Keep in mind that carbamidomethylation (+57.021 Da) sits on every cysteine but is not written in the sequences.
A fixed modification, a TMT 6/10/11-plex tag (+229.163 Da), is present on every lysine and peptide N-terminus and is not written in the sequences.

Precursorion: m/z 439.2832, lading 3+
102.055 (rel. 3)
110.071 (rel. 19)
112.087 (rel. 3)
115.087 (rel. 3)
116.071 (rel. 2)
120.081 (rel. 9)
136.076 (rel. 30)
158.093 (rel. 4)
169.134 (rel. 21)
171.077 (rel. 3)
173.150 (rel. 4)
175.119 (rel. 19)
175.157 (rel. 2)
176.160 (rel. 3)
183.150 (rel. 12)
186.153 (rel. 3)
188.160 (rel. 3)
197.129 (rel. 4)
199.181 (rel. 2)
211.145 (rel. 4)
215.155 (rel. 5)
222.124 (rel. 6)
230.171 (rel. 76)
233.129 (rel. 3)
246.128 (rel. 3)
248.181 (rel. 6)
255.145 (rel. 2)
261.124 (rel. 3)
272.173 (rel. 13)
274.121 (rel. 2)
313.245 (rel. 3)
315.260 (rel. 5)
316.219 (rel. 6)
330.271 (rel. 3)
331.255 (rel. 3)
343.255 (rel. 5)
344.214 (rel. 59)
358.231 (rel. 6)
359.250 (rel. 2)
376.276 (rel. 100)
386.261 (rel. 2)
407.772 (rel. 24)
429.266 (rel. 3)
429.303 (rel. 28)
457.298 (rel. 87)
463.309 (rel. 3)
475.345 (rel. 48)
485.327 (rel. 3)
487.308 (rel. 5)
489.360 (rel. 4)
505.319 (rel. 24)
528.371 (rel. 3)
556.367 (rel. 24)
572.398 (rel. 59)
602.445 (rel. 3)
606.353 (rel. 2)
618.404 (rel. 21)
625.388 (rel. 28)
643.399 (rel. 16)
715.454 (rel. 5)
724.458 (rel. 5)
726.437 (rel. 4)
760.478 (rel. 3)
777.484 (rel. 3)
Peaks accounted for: 376.276 -> y1, 475.345 -> y2, 572.398 -> y3, 760.478 -> y5, 344.214 -> b1, 457.298 -> b2, 556.367 -> b3, 643.399 -> b4, 359.250 -> y1-NH3, 625.388 -> b4-H2O, 726.437 -> b5-H2O, 316.219 -> a1, 429.303 -> a2, 528.371 -> a3, 169.134 -> internal PV-CO, 197.129 -> internal PV, 230.171 -> whole tag
Interpretation: NIVSTPVK
P(correct): 0.99
Modified residues: only the fixed ones; Calculated monoisotopic mass: 1314.8277 Da; Matched intensity: 65%; Protein's organism: Homo sapiens; Observed mass: 1314.828 Da

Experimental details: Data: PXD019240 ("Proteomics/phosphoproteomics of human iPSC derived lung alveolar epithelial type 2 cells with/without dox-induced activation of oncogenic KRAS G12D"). Origin (species): Homo sapiens. Recorded for this sample: strain: iPSC line with NKX2-1 GFP and SFTPC tdTomato reporters; material: iPSC-derived alveolar epithelial type 2 cells; genotype: doxycycline-inducible KRAS G12D in AAVS1; extract: whole proteome; tmt mix: doxycycline vs vehicle. Protein digestion was performed with trypsin. Spectra were acquired on Q Exactive HF-X. Charge deconvolution was applied to those fragments whose charge was readable.